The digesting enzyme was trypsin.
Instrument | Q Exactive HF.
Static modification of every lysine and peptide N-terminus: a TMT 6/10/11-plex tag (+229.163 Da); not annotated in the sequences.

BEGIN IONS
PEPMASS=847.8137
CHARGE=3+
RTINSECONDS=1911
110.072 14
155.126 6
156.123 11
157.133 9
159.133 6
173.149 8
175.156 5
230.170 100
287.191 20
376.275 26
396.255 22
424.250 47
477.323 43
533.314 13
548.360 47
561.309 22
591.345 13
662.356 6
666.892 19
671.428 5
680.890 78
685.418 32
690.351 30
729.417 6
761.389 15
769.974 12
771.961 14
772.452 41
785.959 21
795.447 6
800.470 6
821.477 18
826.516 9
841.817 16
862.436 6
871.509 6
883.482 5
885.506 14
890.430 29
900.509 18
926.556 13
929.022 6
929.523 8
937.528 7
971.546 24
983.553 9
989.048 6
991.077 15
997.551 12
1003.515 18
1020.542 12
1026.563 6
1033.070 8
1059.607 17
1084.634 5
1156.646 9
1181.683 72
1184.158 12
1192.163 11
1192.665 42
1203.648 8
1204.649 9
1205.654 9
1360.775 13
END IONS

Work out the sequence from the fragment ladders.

A precursor at m/z 847.8137 with charge 3+ means a neutral mass of 2540.419 Da.

y series, C-terminal end first, starting from the mass of water plus a proton (19.018):
y1 376.275: +357.257 = K(+229.16)
y2 477.323: +101.048 = T
y3 548.360: +71.037 = A
y4 685.418: +137.058 = H
y5 772.452: +87.034 = S
y6 900.509: +128.057 = Q
y7 971.546: +71.037 = A
y8 1084.634: +113.088 = L/I
y9 1181.683: +97.049 = P
Gap from the last y ion to MH+: 1359.74 = residues not identified by this step

The b ions, taken from the N-terminus, build up from a proton (1.007):
b1 287.191: +286.184 = G with the terminal +229.16
b2 424.250: +137.059 = H
b3 561.309: +137.059 = H
b4 690.351: +129.042 = E
b5 761.389: +71.038 = A
b6 890.430: +129.041 = E
b7 1003.515: +113.085 = L/I
b8 1360.775: +357.260 = K(+229.16)

Match: GHHEAELKPLAQSHATK, calculated mass 2540.443 Da. Caveat: nothing in these steps tells L from I.

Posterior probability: 99%
Annotation:
376.275 → y1
477.323 → y2
548.360 → y3
685.418 → y4
772.452 → y5
900.509 → y6
971.546 → y7
1084.634 → y8
1181.683 → y9
591.345 → y9^2
769.974 → y10^2
826.516 → y11^2
926.556 → y13^2
991.077 → y14^2
1059.607 → y15^2
287.191 → b1
424.250 → b2
561.309 → b3
690.351 → b4
761.389 → b5
890.430 → b6
1003.515 → b7
1360.775 → b8
680.890 → b8^2
729.417 → b9^2
785.959 → b10^2
821.477 → b11^2
885.506 → b12^2
929.022 → b13^2
997.551 → b14^2
1033.070 → b15^2
883.482 → y6-NH3
396.255 → a2
533.314 → a3
662.356 → a4
862.436 → a6
841.817 → prec-H2O^3
671.428 → internal AELK
110.072 → H immonium
230.170 → whole tag
929.523 → b13^2 M+1